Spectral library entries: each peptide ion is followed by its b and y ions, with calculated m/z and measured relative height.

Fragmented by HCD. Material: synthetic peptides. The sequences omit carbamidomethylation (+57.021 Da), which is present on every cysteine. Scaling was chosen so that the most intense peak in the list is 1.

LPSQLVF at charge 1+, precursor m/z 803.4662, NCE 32
166.086	0.060 y1
211.144	0.340 b2
298.176	0.360 b3
426.235	1.000 b4
539.319	0.930 b5
638.387	0.300 b6

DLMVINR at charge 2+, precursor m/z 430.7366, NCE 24
175.119	0.040 y1
229.118	0.500 b2
289.162	0.070 y2
316.681	0.080 y5^2
360.159	0.190 b3
402.246	0.540 y3
459.227	0.030 b4
501.314	0.720 y4
632.355	1.000 y5

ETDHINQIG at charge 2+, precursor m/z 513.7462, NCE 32
189.123	0.200 y2
231.098	0.020 b2
355.659	0.040 b6^2
419.688	0.120 b7^2
483.183	0.240 b4
596.267	0.270 b5
710.310	0.590 b6
796.395	0.010 y7
838.369	1.000 b7

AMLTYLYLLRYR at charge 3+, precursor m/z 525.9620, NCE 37
175.119	0.200 y1
203.085	0.380 b2
304.187	0.020 y4^2
316.169	0.030 b3
338.182	0.080 y2
360.729	0.020 y5^2
417.217	0.020 b4
442.261	0.110 y6^2
494.283	0.030 y3
498.803	0.200 y7^2
580.335	0.490 y8^2
607.367	0.050 y4
630.859	0.930 y9^2
687.401	1.000 y10^2
720.452	0.060 y5
752.921	0.090 y11^2
883.515	0.090 y6
996.599	0.040 y7
1159.662	0.020 y8

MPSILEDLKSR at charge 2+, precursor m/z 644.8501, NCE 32
175.119	0.090 y1
229.101	0.160 b2
262.151	0.080 y2
316.133	0.240 b3
390.246	0.070 y3
429.217	0.100 b4
430.745	0.100 y7^2
487.287	0.080 y8^2
503.330	0.210 y4
530.803	0.180 y9^2
542.301	0.020 b5
579.330	1.000 y10^2
618.357	0.220 y5
747.400	0.510 y6
786.370	0.020 b7
860.484	0.740 y7
973.568	0.220 y8
1060.600	0.560 y9
1157.652	0.240 y10

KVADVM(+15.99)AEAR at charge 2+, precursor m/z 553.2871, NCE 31
175.119	0.113 y1
228.171	0.175 b2
246.156	0.289 y2
299.208	0.072 b3
414.235	0.144 b4
446.236	0.082 y4
593.271	0.103 y5
692.340	0.216 y6
807.367	0.216 y7
860.418	0.144 b8
878.404	1.000 y8
931.455	0.041 b9
977.472	0.320 y9

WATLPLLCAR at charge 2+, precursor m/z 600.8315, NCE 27
175.119	0.010 y1
258.124	0.160 b2
359.171	0.220 b3
365.207	0.100 y6^2
406.187	0.030 y3
472.255	0.040 b4
519.271	0.030 y4
632.355	0.020 y5
729.408	1.000 y6
842.492	0.120 y7
943.539	0.360 y8
1014.576	0.100 y9

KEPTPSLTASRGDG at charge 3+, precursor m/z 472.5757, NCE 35
191.066	0.060 y2
258.145	0.070 b2
277.153	0.010 b5^2
281.633	0.030 y6^2
320.669	0.010 b6^2
332.156	0.040 y7^2
355.198	0.020 b3
388.698	0.010 y8^2
404.189	0.050 y4
427.735	0.010 b8^2
456.245	0.310 b4
480.741	0.020 y10^2
491.221	0.530 y5
562.258	0.850 y6
640.330	0.350 b6
663.306	1.000 y7
753.414	0.120 b7
776.390	0.120 y8
854.462	0.020 b8
863.422	0.070 y9

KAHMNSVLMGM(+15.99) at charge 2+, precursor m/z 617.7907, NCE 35
166.053	0.840 y1
200.139	0.040 b2
223.075	1.000 y2
335.160	0.020 b6^2
337.198	0.060 b3
354.115	0.240 y3
384.695	0.060 b7^2
441.237	0.050 b8^2
467.199	0.050 y4
468.239	0.050 b4
535.268	0.010 b10^2
582.282	0.030 b5
669.314	0.050 b6
768.382	0.150 b7
881.466	0.200 b8
1012.507	0.090 b9
1069.528	0.040 b10

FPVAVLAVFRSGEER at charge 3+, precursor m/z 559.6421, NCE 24
175.119	0.015 y1
245.128	0.224 b2
304.162	0.090 y2
344.197	0.090 b3
415.234	0.060 b4
490.251	0.030 y8^2
514.302	0.045 b5
525.770	0.119 y9^2
550.834	0.030 b10^2
582.312	0.269 y10^2
627.386	0.030 b6
631.846	0.313 y11^2
667.365	0.821 y12^2
687.382	0.060 b13^2
716.899	1.000 y13^2
765.425	0.254 y14^2

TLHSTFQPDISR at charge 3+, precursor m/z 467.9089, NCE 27
175.119	0.050 y1
262.151	0.080 y2
294.161	0.330 y5^2
344.177	0.030 b6^2
352.198	0.060 b3
375.235	0.210 y3
408.206	0.030 b7^2
439.230	0.040 b4
490.262	0.170 y4
540.278	0.080 b5
587.315	1.000 y5
687.346	0.130 b6
715.373	0.030 y6
815.405	0.070 b7

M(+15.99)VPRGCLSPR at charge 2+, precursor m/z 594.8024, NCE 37
175.119	0.556 y1
247.111	0.167 b2
272.172	0.352 y2
359.204	0.148 y3
471.751	1.000 y8^2
521.285	0.704 y9^2
689.340	0.611 y6
830.401	0.111 b7
917.433	0.222 b8
942.494	0.130 y8

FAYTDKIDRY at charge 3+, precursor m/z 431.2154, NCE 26
182.081	0.030 y1
219.113	0.140 b2
338.182	0.040 y2
347.698	0.040 y5^2
405.211	0.050 y6^2
453.209	0.090 y3
455.735	0.280 y7^2
537.267	1.000 y8^2
566.293	0.120 y4
572.785	0.850 y9^2
694.388	0.050 y5
809.415	0.070 y6
910.463	0.060 y7

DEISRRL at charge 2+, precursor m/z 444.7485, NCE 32
132.102	0.020 y1
245.077	0.440 b2
266.172	0.180 y4^2
288.203	0.070 y2
322.714	0.360 y5^2
358.161	0.020 b3
379.201	0.160 b6^2
387.235	1.000 y6^2
531.336	0.050 y4
601.294	0.060 b5
644.420	0.020 y5
757.395	0.010 b6